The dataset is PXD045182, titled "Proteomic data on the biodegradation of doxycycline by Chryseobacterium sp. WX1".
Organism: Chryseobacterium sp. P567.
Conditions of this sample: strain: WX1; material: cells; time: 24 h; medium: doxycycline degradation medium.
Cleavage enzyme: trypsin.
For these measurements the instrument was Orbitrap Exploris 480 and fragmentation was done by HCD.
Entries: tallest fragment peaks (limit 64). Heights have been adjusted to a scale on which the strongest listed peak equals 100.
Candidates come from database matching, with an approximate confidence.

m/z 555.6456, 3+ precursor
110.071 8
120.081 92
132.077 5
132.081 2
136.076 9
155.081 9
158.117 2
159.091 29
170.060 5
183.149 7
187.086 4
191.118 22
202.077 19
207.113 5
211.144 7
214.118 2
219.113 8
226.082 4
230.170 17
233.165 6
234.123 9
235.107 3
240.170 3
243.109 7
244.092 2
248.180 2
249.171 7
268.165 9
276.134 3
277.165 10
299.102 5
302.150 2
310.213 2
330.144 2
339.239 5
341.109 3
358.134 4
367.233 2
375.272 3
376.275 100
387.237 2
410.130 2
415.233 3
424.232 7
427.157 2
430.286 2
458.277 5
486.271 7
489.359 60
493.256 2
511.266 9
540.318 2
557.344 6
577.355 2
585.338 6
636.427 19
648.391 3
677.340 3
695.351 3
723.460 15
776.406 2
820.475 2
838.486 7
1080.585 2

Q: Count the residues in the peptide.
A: It has 13 residues.

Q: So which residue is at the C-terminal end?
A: Lysine (K).

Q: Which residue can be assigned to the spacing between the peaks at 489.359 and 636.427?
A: Delta = 147.068; match: phenylalanine (F) (residue mass 147.068).

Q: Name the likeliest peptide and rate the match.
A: AFGPLVNQDSFIK[TMT6plex] (confidence 0.99)

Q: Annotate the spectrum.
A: 120.081 (imm. F); 155.081 (int(GP)); 183.149 (int(PL-CO)); 191.118 (a2); 207.113 (int(SF-CO)); 211.144 (int(PL)); 214.118 (int(VN)); 219.113 (b2); 230.170 (whole tag); 235.107 (int(SF)); 243.109 (int(NQ)); 244.092 (int(QD)); 268.165 (int(GPL)); 276.134 (b3); 302.150 (int(FGP)); 310.213 (int(PLV)); 358.134 (int(NQD)); 367.233 (int(GPLV)); 376.275 (y1); 415.233 (int(FGPL)); 458.277 (a5); 486.271 (b5); 489.359 (y2); 557.344 (a6); 585.338 (b6); 636.427 (y3); 723.460 (y4); 820.475 (y5-H2O); 838.486 (y5); 1080.585 (y7)

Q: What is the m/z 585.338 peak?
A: The ion b6 accounts for m/z 585.338: the first 6 residues (AFGPLV), charge 1+.

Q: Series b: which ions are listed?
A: b2, b3, b5 and b6.

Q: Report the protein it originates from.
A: M13 family peptidase (EU348_16575, A0A411DQS2, Chryseobacterium indologenes), residues 665 to 677 (not unique: other genes encoding it, 4).